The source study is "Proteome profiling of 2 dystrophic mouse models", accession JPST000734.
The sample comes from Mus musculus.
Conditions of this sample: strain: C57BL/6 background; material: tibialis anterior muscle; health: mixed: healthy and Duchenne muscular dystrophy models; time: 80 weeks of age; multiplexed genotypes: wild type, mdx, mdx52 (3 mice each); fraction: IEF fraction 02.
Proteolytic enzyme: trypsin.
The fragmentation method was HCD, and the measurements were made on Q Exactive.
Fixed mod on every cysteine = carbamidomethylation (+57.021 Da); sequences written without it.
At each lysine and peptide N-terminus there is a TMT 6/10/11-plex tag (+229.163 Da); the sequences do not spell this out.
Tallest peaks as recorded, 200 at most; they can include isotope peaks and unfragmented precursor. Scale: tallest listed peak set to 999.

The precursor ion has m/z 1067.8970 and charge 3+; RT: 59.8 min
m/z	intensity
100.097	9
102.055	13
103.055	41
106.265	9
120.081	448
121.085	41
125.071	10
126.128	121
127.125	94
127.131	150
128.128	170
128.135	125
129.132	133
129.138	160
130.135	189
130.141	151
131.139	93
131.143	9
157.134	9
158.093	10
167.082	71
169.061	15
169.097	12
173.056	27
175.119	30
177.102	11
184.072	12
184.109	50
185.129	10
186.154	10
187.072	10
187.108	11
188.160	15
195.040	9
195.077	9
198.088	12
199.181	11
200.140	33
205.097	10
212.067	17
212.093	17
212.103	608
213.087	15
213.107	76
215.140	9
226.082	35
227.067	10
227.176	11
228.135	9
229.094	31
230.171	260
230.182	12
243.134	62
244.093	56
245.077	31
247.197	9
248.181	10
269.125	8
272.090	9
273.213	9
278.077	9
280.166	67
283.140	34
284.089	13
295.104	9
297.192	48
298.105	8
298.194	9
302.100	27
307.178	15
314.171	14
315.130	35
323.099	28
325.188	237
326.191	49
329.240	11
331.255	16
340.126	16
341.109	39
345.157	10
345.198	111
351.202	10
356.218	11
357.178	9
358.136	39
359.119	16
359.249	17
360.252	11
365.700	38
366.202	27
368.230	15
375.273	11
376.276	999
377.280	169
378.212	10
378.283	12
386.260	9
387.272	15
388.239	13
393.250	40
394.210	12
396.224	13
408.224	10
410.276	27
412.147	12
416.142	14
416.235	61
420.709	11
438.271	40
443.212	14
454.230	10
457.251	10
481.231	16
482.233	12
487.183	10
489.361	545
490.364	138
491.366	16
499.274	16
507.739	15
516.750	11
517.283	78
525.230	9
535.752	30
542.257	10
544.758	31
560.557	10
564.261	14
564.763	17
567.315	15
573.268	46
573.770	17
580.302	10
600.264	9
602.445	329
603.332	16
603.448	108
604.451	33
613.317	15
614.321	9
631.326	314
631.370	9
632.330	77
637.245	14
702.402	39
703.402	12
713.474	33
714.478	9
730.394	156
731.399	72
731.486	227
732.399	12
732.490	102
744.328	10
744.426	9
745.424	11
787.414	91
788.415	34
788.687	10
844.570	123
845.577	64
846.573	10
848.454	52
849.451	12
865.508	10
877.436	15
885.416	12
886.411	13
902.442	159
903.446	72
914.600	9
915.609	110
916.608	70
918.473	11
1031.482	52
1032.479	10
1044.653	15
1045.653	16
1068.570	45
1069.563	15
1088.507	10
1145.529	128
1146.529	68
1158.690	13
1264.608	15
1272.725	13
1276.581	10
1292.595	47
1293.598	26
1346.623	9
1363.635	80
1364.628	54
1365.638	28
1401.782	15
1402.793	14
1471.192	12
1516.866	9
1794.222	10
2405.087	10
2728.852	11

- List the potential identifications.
  DATNVGDEGGFAPNILENNEALELLK (99%)

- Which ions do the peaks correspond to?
  102.055 [immonium E], 120.081 [immonium F], 121.085 [immonium F isotope], 126.128 [tag reporter], 127.125 [tag reporter], 127.131 [tag reporter], 128.128 [tag reporter], 128.135 [tag reporter], 129.132 [tag reporter], 129.138 [tag reporter], 130.135 [tag reporter], 130.141 [tag reporter], 131.139 [tag reporter], 131.143 [tag reporter], 157.134 [int(AL-CO)], 169.061 [int(EG-H2O)], 169.097 [int(AP)], 173.056 [int(GD)], 177.102 [int(GF-CO)], 184.109 [int(PN-CO)], 185.129 [int(AL)], 187.072 [int(EG)], 199.181 [int(IL-CO)], 200.140 [int(NI-CO)], 205.097 [int(GF)], 212.103 [int(PN)], 213.107 [int(PN) isotope], 215.140 [int(LE-CO)], 226.082 [int(EN-H2O)], 227.067 [int(DE-H2O)], 227.176 [int(IL)], 228.135 [int(NI)], 229.094 [int(NN)], 230.171 [cleaved tag], 243.134 [int(LE)], 244.093 [int(EN)], 245.077 [int(DE)], 283.140 [int(APN)], 284.089 [int(GDE-H2O)], 302.100 [int(GDE)], 314.171 [int(EAL)], 315.130 [int(NEA)], 325.188 [int(PNI)], 326.191 [int(PNI) isotope], 340.126 [int(ENN-H2O)], 345.198 [b1], 356.218 [int(ILE)], 357.178 [int(LEN)], 358.136 [int(ENN)], 359.119 [int(GDEG)], 359.249 [y1-NH3], 376.276 [y1], 377.280 [y1 isotope], 378.283 [y1 2nd isotope], 388.239 [a2], 396.224 [int(APNI)], 416.235 [b2], 438.271 [int(PNIL)], 443.212 [int(EALE)], 487.183 [int(ENNE)], 489.361 [y2], 490.364 [y2 isotope], 491.366 [y2 2nd isotope], 499.274 [b3-H2O], 517.283 [b3], 567.315 [int(PNILE)], 602.445 [y3], 603.332 [a4], 603.448 [y3 isotope], 604.451 [y3 2nd isotope], 613.317 [b4-H2O], 614.321 [b4-H2O isotope], 631.326 [b4], 632.330 [b4 isotope], 702.402 [a5], 703.402 [a5 isotope], 713.474 [y4-H2O], 714.478 [y4-H2O isotope], 730.394 [b5], 731.399 [b5 isotope], 731.486 [y4], 732.399 [b5 2nd isotope], 732.490 [y4 isotope], 787.414 [b6], 788.415 [b6 isotope], 844.570 [y5], 845.577 [y5 isotope], 846.573 [y5 2nd isotope], 885.416 [b7-NH3], 886.411 [b7-NH3 isotope], 902.442 [b7], 903.446 [b7 isotope], 915.609 [y6], 916.608 [y6 isotope], 1031.482 [b8], 1032.479 [b8 isotope], 1044.653 [y7], 1045.653 [y7 isotope], 1088.507 [b9], 1145.529 [b10], 1146.529 [b10 isotope], 1158.690 [y8], 1264.608 [a11], 1292.595 [b11], 1293.598 [b11 isotope], 1363.635 [b12], 1364.628 [b12 isotope], 1365.638 [b12 2nd isotope], 1401.782 [y10], 1402.793 [y10 isotope]

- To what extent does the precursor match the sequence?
  m/z calculated: 1067.8942. Resulting error: +2.6 ppm.

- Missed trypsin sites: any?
  None.

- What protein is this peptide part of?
  Beta-enolase (Eno3, P21550), residues 203 to 228.

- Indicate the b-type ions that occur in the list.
  b1, b2, b3, b4, b5, b6, b7, b8, b9, b10, b11 and b12.